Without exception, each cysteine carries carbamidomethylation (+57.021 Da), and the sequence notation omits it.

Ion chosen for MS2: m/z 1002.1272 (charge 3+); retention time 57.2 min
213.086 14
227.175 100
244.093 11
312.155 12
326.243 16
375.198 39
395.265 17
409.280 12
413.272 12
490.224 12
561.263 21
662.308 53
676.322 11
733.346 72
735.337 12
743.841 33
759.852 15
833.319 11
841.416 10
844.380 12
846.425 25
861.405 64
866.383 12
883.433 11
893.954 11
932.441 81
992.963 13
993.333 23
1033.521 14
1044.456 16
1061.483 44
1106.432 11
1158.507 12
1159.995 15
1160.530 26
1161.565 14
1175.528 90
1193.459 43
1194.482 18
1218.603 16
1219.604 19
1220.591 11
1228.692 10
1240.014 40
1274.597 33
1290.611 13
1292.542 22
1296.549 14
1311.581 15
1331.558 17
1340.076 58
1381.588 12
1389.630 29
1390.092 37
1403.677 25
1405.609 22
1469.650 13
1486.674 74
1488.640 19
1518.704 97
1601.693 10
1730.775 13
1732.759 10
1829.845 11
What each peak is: 375.20 (y3); 490.22 (y4); 561.26 (y5); 662.31 (y6); 733.35 (y7); 861.41 (y8); 932.44 (y9); 1061.48 (y10); 1175.53 (y11); 1274.60 (y12); 1389.63 (y13); 1486.67 (y14); 743.84 (y14++); 1601.69 (y15); 1044.46 (y19++); 1160.00 (y21++); 1240.01 (y22++); 1296.55 (y23++); 1340.08 (y24++); 227.18 (b2); 326.24 (b3); 413.27 (b4); 846.43 (b7); 1403.68 (b12); 1518.70 (b13); 759.85 (b13++); 1730.78 (b15); 1829.85 (b16); 844.38 (y8-NH3); 1158.51 (y11-NH3); 1469.65 (y14-NH3); 735.34 (y14-NH3++); 1331.56 (y24-NH3++); 395.27 (b4-H2O); 213.09 (int(DP)); 244.09 (int(NE)); 312.16 (int(PDV))
Proposed sequence: LLVSLCCASRNEDPDVNEAQATADAER (99%)
Mods: only the fixed ones; Chemical formula: C120H198N38O48S2; Explained intensity: 73%; Cleavages seen: 20 of 26; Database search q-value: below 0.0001; Protein match: Annexin (100113566, A0A7M7ITC4); Neutral mass: 3003.360 Da; Residues whose order the peaks leave open: S9-E12, A25-R27

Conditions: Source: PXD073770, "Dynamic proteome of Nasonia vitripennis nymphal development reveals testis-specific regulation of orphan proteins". Organism of origin: Nasonia vitripennis. Cleavage enzyme: trypsin. These spectra were measured on Q Exactive HF.